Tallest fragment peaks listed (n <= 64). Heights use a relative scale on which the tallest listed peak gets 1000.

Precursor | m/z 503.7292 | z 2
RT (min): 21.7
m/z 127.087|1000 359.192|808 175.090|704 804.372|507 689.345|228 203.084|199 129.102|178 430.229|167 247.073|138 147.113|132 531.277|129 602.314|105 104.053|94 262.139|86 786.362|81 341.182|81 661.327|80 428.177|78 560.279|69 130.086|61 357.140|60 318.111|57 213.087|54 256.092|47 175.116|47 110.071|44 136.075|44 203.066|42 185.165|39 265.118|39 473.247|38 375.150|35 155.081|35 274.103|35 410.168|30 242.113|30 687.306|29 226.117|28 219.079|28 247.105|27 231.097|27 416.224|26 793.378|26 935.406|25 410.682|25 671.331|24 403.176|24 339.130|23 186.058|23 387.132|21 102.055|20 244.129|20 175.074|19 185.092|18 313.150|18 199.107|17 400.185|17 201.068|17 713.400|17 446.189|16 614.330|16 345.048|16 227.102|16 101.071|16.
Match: AMDSATAPDK
Certainty: very strong, 99%
Close rivals: n/a
Mods: none | Chemical formula: C40H67N11O17S | Calculated mass: 1005.4437 Da | Intensity explained: 66% | Backbone bonds with an ion: 9 of 9 | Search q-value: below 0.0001 | From protein: Lysophosphatidic acid phosphatase type 6 (ACP6, Q9NPH0) | Organism: Homo sapiens | Order not fixed by the main ion series: none
Fragment matches: 147.11 is y1; 262.14 is y2; 359.19 is y3; 430.23 is y4; 531.28 is y5; 602.31 is y6; 689.35 is y7; 804.37 is y8; 935.41 is y9; 203.08 is b2; 318.11 is b3; 129.10 is y1-H2O; 130.09 is y1-NH3; 244.13 is y2-H2O; 341.18 is y3-H2O; 671.33 is y7-H2O; 786.36 is y8-H2O; 387.13 is b4-H2O; 175.09 is a2; 185.09 is internal PD-CO; 203.07 is internal DS; 213.09 is internal PD; 219.08 is internal MD-CO; 247.07 is internal MD; 256.09 is internal DSA-H2O; 274.10 is internal DSA; 375.15 is internal DSAT; 104.05 is imm. M

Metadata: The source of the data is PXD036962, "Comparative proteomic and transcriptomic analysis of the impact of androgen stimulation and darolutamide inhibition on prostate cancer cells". Species of origin: Homo sapiens. Peptides were produced with trypsin as the protease. The instrument in this experiment was Q Exactive Plus; ions were fragmented by HCD.